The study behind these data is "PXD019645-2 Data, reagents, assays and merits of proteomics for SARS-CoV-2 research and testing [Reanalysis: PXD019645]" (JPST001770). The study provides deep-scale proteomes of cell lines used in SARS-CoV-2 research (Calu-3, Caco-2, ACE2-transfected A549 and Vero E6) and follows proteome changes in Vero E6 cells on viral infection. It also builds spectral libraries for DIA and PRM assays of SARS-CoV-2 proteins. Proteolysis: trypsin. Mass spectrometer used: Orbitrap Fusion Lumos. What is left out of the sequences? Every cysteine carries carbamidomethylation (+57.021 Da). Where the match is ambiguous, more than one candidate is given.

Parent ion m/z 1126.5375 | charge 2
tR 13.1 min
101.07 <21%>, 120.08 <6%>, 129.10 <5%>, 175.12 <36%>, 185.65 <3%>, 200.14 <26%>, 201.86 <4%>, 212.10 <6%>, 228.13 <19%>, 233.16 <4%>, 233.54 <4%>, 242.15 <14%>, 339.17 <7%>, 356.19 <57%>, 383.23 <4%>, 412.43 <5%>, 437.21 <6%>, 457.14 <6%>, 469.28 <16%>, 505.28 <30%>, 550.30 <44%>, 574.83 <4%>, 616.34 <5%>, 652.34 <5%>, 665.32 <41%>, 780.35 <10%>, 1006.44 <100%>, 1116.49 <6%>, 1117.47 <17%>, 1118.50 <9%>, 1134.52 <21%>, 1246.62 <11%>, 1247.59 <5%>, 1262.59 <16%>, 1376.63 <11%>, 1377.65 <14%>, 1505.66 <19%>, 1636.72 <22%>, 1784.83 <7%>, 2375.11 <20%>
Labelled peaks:
- y8, 1006.44
- b3, 356.19
- y4, 550.30
- y5, 665.32
- y1, 175.12
- a2, 200.14
- y13, 1636.72
- immonium Q, 101.07
- b2, 228.13
- y12, 1505.66
- y9-17, 1117.47
- b4, 469.28
- y10, 1262.59
- internal LQ, 242.15
- y11, 1376.63
- b10, 1246.62
- y6, 780.35
- b3-17, 339.17
- y3, 437.21
- y9-18, 1116.49
- immonium F, 120.08
- b5, 616.34
Putative IDs:
1. NLQLFMENKQPEDDLFDR 0.99
Elemental formula: C98H150N26O33S; Error: +1.1 ppm; Matched intensity: 76%; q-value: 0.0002; Order taken from the database: N1-L2, K9-Q10, P11-E12, F16-D17